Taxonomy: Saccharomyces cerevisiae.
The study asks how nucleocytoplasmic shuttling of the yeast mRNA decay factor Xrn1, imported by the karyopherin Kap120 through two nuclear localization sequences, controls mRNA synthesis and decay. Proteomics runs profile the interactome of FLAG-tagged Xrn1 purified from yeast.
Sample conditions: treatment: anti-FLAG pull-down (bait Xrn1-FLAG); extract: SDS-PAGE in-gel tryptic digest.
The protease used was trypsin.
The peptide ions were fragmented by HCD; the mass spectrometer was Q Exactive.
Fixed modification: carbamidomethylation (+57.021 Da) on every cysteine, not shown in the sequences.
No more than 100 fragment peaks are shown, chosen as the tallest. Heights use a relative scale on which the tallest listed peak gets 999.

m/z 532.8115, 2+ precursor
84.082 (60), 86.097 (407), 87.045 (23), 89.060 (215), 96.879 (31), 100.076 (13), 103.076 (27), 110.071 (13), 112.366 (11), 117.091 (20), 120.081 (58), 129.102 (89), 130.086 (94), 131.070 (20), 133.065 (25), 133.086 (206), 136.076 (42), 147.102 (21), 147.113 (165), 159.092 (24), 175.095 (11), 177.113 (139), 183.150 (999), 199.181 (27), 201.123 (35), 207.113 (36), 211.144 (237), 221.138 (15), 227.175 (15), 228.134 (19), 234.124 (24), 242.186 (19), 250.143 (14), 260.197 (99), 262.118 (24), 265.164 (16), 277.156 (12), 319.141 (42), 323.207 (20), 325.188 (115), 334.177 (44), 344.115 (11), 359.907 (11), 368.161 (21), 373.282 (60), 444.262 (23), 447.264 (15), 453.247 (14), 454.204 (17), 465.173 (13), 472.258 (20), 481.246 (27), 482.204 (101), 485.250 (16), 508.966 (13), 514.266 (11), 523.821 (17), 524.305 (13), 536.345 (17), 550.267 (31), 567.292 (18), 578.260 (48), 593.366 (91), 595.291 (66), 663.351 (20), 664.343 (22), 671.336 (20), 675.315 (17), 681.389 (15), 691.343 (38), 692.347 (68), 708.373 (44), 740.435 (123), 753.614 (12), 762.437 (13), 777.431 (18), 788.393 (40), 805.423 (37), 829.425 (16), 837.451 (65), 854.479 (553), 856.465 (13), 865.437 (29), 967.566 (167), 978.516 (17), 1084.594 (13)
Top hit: PINFGYLIK
Conf.: confident
Mods: none | Chemical formula: C53H81N11O12 | Monoisotopic mass: 1063.6066 Da | Mass error: +1.7 ppm | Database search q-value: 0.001 | From protein: Cell division control protein 73 (CDC73, Q06697) | Position in protein: 186-194 | Species: Saccharomyces cerevisiae
Marked peaks:
ion	m/z
immonium K-NH3	84.082
immonium L/I	86.097
immonium F	120.081
y1-H2O	129.102
y1-NH3	130.086
immonium Y	136.076
y1	147.113
a2	183.150
int LI-CO	199.181
b2	211.144
int LI	227.175
int IN	228.134
int NF-CO	234.124
y2-H2O	242.186
y2	260.197
int NF	262.118
int YL	277.156
int NFG	319.141
b3	325.188
int GYL	334.177
int FGY	368.161
y3	373.282
a4	444.262
int GYLI	447.264
b4	472.258
int FGYL	481.246
int NFGY	482.204
y4	536.345
y5	593.366
a6	664.343
b6-NH3	675.315
b6	692.347
y6	740.435
a7	777.431
b7-NH3	788.393
b7	805.423
y7-NH3	837.451
y7	854.479
y8	967.566